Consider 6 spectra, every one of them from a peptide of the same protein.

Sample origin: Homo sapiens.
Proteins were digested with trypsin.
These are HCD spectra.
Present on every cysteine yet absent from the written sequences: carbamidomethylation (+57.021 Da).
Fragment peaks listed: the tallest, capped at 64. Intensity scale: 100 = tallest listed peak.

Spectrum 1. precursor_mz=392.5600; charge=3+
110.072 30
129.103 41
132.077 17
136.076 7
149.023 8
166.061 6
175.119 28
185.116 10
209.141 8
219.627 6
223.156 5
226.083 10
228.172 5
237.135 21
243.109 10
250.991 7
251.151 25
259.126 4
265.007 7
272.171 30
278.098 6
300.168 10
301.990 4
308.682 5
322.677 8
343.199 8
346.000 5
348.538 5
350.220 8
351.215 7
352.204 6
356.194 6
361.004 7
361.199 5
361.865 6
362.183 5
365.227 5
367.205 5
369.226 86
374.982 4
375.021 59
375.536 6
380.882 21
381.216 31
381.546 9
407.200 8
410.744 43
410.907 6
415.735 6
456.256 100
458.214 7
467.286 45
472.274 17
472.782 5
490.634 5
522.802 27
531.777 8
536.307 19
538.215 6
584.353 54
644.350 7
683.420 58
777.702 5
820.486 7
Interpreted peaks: y1 +R = 175.119; y2 +P = 272.171; y3 +P = 369.226; y3^2 = 185.116; y4 +S = 456.256; y5 +K = 584.353; y6 +V = 683.420; y7 +H = 820.486; y7^2 = 410.744; y8^2 +I = 467.286; b2 +NQ = 243.109; b3 +I = 356.194; y3-H2O = 351.215; y4-H2O^2 = 219.627; y9-NH3^2 = 522.802; b2-NH3 = 226.083; internal HV-CO = 209.141; internal IH-CO = 223.156; internal VK = 228.172; internal HV = 237.135; internal IH = 251.151; internal IHV = 350.220; internal HVK = 365.227; imm. H = 110.072
Candidates:
* NQIHVKSPPR (confidence 99%)

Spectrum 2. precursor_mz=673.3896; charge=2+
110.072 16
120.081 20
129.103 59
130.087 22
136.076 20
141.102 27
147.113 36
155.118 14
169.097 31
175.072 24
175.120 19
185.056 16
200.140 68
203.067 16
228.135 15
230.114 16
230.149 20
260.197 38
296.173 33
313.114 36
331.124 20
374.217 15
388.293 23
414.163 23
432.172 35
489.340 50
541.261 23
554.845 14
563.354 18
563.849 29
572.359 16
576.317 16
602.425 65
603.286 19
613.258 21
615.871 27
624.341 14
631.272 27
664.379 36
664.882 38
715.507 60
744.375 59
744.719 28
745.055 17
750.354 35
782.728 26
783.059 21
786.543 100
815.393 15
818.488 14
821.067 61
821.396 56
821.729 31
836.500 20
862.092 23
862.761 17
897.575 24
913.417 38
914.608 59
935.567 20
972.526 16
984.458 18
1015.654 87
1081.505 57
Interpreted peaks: y1 +K = 147.113; y2 +L = 260.197; y3 +K = 388.293; y4 +T = 489.340; y5 +L = 602.425; y6 +I = 715.507; y7 +A = 786.543; y8 +Q = 914.608; y9 +T = 1015.654; y10^2 +Q = 572.359; y11^2 +S = 615.871; b2 +DS = 203.067; b3 +Q = 331.124; b4 +T = 432.172; b6 +QA = 631.272; y1-H2O = 129.103; y1-NH3 = 130.087; y8-NH3 = 897.575; y10-H2O^2 = 563.354; y10-NH3^2 = 563.849; b2-H2O = 185.056; b3-H2O = 313.114; b4-H2O = 414.163; b6-H2O = 613.258; a2 = 175.072; p-H2O^2 = 664.379; p-NH3^2 = 664.882; internal QT = 230.114; internal TK = 230.149
Candidates:
* DSQTQAILTKLK (confidence 99%)

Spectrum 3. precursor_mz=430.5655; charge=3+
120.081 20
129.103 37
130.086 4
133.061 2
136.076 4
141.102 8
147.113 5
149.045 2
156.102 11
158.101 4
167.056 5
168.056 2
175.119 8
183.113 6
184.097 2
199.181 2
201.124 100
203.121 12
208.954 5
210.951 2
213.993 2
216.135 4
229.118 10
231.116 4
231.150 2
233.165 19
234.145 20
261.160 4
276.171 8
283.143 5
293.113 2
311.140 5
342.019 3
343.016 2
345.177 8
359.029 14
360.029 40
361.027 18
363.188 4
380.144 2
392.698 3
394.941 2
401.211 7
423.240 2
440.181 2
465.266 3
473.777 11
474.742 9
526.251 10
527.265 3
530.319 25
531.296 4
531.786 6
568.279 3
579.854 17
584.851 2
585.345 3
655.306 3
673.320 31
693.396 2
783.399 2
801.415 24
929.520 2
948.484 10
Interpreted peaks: y1 +K = 147.113; y2 +S = 234.145; y3 +E = 363.188; y4 +Y = 526.251; y5 +F = 673.320; y6 +K = 801.415; y6^2 = 401.211; y7 +F = 948.484; y7^2 = 474.742; b2 +DI = 229.118; y1-H2O = 129.103; y1-NH3 = 130.086; y2-H2O = 216.135; y3-H2O = 345.177; y5-H2O = 655.306; y6-H2O = 783.399; y6-NH3^2 = 392.698; a2 = 201.124; internal IF-CO = 233.165; internal IF = 261.160; internal FK = 276.171; internal FY-CO = 283.143; internal YE = 293.113; internal FY = 311.140; internal YES = 380.144; internal FKF = 423.240; internal FYE = 440.181; internal KFYE = 568.279; imm. F = 120.081; imm. Y = 136.076
Candidates:
* DIIFKFYESK (confidence 99%)

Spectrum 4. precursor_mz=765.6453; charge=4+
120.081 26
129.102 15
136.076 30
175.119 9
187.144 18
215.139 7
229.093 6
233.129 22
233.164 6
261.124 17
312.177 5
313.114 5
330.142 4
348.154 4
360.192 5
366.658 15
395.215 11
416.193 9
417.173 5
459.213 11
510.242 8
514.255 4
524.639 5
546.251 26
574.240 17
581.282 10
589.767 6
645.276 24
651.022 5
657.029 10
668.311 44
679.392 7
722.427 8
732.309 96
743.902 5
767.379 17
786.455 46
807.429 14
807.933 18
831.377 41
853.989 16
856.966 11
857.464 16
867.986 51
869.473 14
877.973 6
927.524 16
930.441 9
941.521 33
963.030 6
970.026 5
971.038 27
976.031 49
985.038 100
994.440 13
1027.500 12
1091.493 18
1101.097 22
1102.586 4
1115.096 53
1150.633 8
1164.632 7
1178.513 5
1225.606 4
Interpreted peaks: y1 +R = 175.119; y2 +H = 312.177; y3 +M[Oxidation] = 459.213; y4 +D = 574.240; y5 +A = 645.276; y6 +S = 732.309; y6^2 = 366.658; y7 +V = 831.377; y7^2 = 416.193; y8 +Y = 994.440; y9 +P = 1091.493; y9^2 = 546.251; y10^2 +S = 589.767; b2 +TL = 215.139; b12^2 = 722.427; b13^2 +Q = 786.455; b13^3 = 524.639; b14^2 +Y = 867.986; b15^2 +F = 941.521; b16^2 +S = 985.038; b16^3 = 657.029; b18^2 +PY = 1115.096; b19^2 +V = 1164.632; y3-CH4SO = 395.215; y4-CH4SO = 510.242; y5-CH4SO = 581.282; y6-CH4SO = 668.311; y7-CH4SO = 767.379; y8-CH4SO = 930.441; y9-CH4SO = 1027.500; y9-CH4SO^2 = 514.255; b3-H2O = 360.192; b16-H2O^2 = 976.031; a2 = 187.144; internal PY-CO = 233.129; internal PY = 261.124; internal SPY = 348.154; imm. F = 120.081; imm. Y = 136.076
Candidates:
* TLYTQIRNRALIQYFSPYVSADM[Oxidation]HR (confidence 99%)

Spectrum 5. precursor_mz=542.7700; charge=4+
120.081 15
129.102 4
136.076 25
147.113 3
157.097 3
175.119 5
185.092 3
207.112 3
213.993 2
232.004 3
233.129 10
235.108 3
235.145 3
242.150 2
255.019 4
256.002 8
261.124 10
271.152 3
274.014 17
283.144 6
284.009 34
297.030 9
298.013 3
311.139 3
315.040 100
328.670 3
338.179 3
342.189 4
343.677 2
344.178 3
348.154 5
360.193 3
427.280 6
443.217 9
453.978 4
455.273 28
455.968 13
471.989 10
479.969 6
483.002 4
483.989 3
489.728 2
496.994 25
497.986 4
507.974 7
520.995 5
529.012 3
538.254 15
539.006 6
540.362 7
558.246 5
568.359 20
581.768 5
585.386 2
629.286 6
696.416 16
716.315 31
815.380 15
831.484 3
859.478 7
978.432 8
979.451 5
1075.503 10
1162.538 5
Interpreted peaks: y1 +R = 175.119; y3 +MH = 443.217; y4 +D = 558.246; y5 +A = 629.286; y6 +S = 716.315; y7 +V = 815.380; y8^2 +Y = 489.728; y9 +P = 1075.503; y9^2 = 538.254; y10 +S = 1162.538; y10^2 = 581.768; b2 +NR = 271.152; b3 +A = 342.189; b4 +L = 455.273; b5 +I = 568.359; b6 +Q = 696.416; b7 +Y = 859.478; a4 = 427.280; a5 = 540.362; a7 = 831.484; internal SPY = 348.154; internal PYV = 360.193; imm. F = 120.081; imm. Y = 136.076
Candidates:
* NRALIQYFSPYVSADMHR (confidence 90%)

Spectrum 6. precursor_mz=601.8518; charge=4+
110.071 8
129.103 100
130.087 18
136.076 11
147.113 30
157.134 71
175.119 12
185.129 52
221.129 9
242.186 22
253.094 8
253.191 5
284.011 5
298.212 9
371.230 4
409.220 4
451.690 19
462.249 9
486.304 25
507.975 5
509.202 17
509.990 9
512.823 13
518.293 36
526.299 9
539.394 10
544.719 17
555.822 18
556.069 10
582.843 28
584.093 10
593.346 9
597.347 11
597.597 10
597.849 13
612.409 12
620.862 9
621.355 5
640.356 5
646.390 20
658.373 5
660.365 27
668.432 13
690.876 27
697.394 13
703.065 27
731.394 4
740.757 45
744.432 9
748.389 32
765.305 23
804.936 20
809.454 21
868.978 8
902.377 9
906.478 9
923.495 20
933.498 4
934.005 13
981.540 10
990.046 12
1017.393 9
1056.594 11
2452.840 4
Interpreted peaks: y1 +K = 147.113; y5 = 518.293; y6 +K = 646.390; y7 +Y = 809.454; y8 +N = 923.495; y8^2 = 462.249; y9^2 +K = 526.299; y10^2 +L = 582.843; y11^2 +D = 640.356; y12^2 +T = 690.876; y13^2 +D = 748.389; y14^2 +L = 804.936; y15^2 +K = 868.978; y16^2 +E = 933.498; y17^2 +L = 990.046; y17^3 = 660.365; y18^3 +K = 703.065; y19^3 +L = 740.757; y19^4 = 555.822; y20^4 +L = 584.093; b2 +AL = 185.129; b3 +L = 298.212; b5 +KL = 539.394; b6 +E = 668.432; b9^2 +KLD = 512.823; b11^2 +TD = 620.862; y1-H2O = 129.103; y1-NH3 = 130.087; y2-H2O = 242.186; y8-NH3 = 906.478; y17-NH3^2 = 981.540; a2 = 157.134; p-H2O^4 = 597.347; p-NH3^4 = 597.597; internal KLE = 371.230; imm. Y = 136.076; y19^4 isotope = 556.069; p-NH3^4 isotope = 597.849
Candidates:
* ALLKLEKLDTDLKNYKGNSIK (confidence 99%)

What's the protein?
COP9 signalosome complex subunit 1 (GPS1, Q13098).

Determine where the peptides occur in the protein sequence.
ALLKLEKLDTDLKNYKGNSIK (138-158), DSQTQAILTKLK (239-250), DIIFKFYESK (328-337), TLYTQIRNRALIQYFSPYVSADMHR (364-388), NRALIQYFSPYVSADMHR (371-388), NQIHVKSPPR (462-471).

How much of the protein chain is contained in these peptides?
16% (78 of 491 residues).